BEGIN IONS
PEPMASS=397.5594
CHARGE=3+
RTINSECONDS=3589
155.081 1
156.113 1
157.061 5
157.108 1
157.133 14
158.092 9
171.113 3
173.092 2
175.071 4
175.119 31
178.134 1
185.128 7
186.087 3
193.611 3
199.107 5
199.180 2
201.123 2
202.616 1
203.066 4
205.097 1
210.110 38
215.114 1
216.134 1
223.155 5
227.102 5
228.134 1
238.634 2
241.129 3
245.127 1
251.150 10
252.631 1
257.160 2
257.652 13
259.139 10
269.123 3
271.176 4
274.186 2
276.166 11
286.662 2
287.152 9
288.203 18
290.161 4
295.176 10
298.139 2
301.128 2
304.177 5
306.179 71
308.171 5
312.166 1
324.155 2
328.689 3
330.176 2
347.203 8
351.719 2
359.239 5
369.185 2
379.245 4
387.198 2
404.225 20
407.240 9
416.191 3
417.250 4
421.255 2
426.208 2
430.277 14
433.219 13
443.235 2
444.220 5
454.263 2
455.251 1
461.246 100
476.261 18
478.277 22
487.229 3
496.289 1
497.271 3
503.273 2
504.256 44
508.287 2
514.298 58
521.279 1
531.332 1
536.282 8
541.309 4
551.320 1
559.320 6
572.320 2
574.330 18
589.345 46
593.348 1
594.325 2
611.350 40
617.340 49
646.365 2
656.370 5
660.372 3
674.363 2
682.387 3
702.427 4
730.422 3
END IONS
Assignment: FREAILGGATR (prob. 99%)
Modified residues: none
Theoretical neutral mass: 1189.6568 Da
Precursor mass error: -0.3 ppm
Cleavages seen: 9 of 10
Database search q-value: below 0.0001
From protein: Universal stress protein family protein (SPO3527, Q5LMN6)
Residues: 255-265
Order not shown by the fragments: F1-R2
Fragment matches: 175.119 is y1; 276.166 is y2; 347.203 is y3; 404.225 is y4; 202.616 is y4^2; 461.246 is y5; 574.330 is y6; 304.177 is b2; 433.219 is b3; 504.256 is b4; 252.631 is b4^2; 617.340 is b5; 730.422 is b6; 157.108 is y1-18; 158.092 is y1-17; 259.139 is y2-17; 330.176 is y3-17; 387.198 is y4-17; 193.611 is y4-18^2; 443.235 is y5-18; 444.220 is y5-17; 287.152 is b2-17; 416.191 is b3-17; 487.229 is b4-17; 476.261 is a4; 589.345 is a5; 702.427 is a6; 186.087 is GGA internal; 228.134 is LGG internal

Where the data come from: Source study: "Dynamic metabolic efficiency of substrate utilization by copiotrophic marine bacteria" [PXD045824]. Species listed for the study: Alteromonas macleodii and Ruegeria pomeroyi DSS-3. Enzyme used for proteolysis: trypsin. The mass spectrometer used for acquisition was Orbitrap Fusion.